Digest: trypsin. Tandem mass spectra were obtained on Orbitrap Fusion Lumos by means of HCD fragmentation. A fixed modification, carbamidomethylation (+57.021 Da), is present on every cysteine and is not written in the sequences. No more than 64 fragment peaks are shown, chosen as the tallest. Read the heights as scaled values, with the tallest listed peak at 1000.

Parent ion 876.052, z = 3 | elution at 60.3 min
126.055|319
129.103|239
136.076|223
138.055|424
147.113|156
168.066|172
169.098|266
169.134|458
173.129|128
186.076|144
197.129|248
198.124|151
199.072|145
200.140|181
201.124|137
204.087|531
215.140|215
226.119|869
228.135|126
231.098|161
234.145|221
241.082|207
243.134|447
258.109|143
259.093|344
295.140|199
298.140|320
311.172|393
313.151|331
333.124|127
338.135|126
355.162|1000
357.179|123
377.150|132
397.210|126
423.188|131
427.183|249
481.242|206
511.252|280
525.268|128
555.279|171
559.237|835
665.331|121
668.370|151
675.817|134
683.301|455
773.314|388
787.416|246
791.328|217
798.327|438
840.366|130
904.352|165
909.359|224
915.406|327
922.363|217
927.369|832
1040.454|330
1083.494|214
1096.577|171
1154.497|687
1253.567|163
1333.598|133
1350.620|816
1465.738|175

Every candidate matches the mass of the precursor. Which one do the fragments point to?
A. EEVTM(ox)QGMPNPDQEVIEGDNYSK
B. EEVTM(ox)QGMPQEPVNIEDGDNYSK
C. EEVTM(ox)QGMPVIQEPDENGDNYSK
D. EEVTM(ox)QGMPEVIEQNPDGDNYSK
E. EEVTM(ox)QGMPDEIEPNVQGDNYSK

B, which is EEVTM(ox)QGMPQEPVNIEDGDNYSK.

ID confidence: secure, 99%
Fragment ions: 129.103 is y1-H2O; 136.076 is imm Y; 147.113 is y1; 231.098 is a2; 234.145 is y2; 241.082 is b2-H2O; 259.093 is b2; 311.172 is internal PVN; 333.124 is internal M(ox)QG; 355.162 is internal PQE; 357.179 is internal NIE; 377.150 is internal TM(ox)Q; 397.210 is y3; 511.252 is y4; 665.331 is internal PQEPVN; 675.817 is y12^2+; 683.301 is y6; 773.314 is b7-H2O; 791.328 is b7; 798.327 is y7; 904.352 is b8-H2O; 909.359 is y8-H2O; 922.363 is b8; 927.369 is y8; 1040.454 is y9; 1154.497 is y10; 1253.567 is y11; 1333.598 is y12-NH3; 1350.620 is y12